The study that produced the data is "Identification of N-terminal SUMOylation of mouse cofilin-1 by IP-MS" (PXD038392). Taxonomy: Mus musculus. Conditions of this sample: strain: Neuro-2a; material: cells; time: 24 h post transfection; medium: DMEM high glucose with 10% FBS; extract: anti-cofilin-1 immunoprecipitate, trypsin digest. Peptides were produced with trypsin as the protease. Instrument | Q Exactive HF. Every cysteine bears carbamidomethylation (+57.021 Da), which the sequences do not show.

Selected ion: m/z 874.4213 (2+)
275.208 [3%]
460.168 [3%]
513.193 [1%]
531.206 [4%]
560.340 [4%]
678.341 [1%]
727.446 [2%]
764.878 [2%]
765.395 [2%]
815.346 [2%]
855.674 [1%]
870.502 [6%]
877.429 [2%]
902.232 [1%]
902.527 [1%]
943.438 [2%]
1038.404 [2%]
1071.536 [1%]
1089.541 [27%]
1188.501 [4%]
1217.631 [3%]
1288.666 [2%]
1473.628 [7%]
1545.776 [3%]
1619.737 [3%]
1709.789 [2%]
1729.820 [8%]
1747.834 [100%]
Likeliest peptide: SDQEAKPSTEDLGDKK (prob. 0.90)
Calculated monoisotopic mass: 1746.8272 Da
Precursor error: +0.5 ppm
Share of listed intensity explained: 83%
Observed mass: 1746.828 Da
Fragment matches: y2 at 275.208; b4 at 460.168; b5-H2O at 513.193; b5 at 531.206; y5 at 560.340; y14-NH3^2+ at 764.878; y10-H2O at 1071.536; y10 at 1089.541; b11 at 1188.501; y11 at 1217.631; y12 at 1288.666; b14 at 1473.628; y14 at 1545.776; precursor at 1747.834